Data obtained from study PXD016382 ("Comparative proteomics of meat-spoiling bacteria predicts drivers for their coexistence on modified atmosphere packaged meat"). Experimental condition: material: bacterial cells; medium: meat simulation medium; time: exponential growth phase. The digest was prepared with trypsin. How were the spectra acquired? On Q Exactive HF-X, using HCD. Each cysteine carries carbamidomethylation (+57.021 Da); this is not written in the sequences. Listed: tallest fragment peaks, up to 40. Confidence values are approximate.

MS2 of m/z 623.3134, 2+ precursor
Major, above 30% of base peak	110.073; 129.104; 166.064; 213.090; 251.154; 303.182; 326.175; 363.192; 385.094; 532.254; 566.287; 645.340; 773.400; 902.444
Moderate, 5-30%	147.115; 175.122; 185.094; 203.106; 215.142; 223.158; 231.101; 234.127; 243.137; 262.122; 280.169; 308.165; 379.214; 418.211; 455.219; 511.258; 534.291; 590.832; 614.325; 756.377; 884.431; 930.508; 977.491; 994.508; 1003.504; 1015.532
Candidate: ETIEQLNDQR, probability 99%
Mods: none | Chemical formula: C50H84N16O21 | Calculated mass: 1244.5997 Da | Mass error: +10.1 ppm | Cleavages seen: 8 of 9 | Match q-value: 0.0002 | Organism: Carnobacterium maltaromaticum | Measured neutral mass: 1244.612 Da | Residues the ladder does not order: E1-T2
Fragment annotation: y7+ = 902.444 | y2+ = 303.182 | y5+ = 645.340 | y6+ = 773.400 | y4+ = 532.254 | b2-H2O+ = 213.090 | b3-H2O+ = 326.175 | b2+ = 231.101 | y8+ = 1015.532 | internal-IE = 243.137 | y1+ = 175.122 | y6-NH3+ = 756.377 | y7-H2O+ = 884.431 | b4-H2O+ = 455.219 | y3+ = 418.211 | internal-TI = 215.142 | a2+ = 203.106